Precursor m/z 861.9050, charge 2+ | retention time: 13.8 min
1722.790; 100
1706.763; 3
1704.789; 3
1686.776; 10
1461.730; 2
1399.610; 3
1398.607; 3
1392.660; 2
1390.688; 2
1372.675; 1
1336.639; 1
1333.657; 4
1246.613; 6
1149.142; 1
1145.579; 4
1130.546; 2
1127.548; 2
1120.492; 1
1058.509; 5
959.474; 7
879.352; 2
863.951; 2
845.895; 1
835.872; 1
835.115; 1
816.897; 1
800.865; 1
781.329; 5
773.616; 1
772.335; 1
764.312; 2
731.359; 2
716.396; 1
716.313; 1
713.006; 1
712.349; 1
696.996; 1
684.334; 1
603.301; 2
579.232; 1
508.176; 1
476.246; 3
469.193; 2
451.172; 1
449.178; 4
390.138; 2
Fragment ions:
m/z 1722.790: precursor
m/z 959.474: y(9)
m/z 1246.613: y(12)
m/z 1145.579: y(11)
m/z 1333.657: y(13)
m/z 1461.730: y(15)
m/z 879.352: b(9)
m/z 603.301: y(6)
m/z 731.359: y(15)++
m/z 390.138: b(4)
m/z 764.312: b(8)
m/z 1127.548: y(11)-H2O
m/z 1390.688: y(14)
m/z 716.396: y(7)
m/z 1120.492: b(11)
m/z 1372.675: y(14)-H2O
ID: TC[Carbamidomethyl]AGSTSVDQLQGSSPK (prob. 90%)
PTMs: carbamidomethylation on C2; Formula: C68H115N21O29S; Theoretical neutral mass: 1721.7890 Da; Share of listed intensity explained: 68%; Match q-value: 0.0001; Protein match: SUI1 domain-containing protein (PDIGIT_LOCUS6971, A0A9W4XJ72); Location: 589-605; Taxon: Periconia digitata; Neutral mass: 1721.795 Da

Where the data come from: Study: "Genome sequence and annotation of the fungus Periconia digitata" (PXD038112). Derived from Periconia digitata. Experimental condition: strain: Y3 (CNCM I-4278); material: mycelium. The enzyme used for digestion was trypsin. Instrument: timsTOF Pro.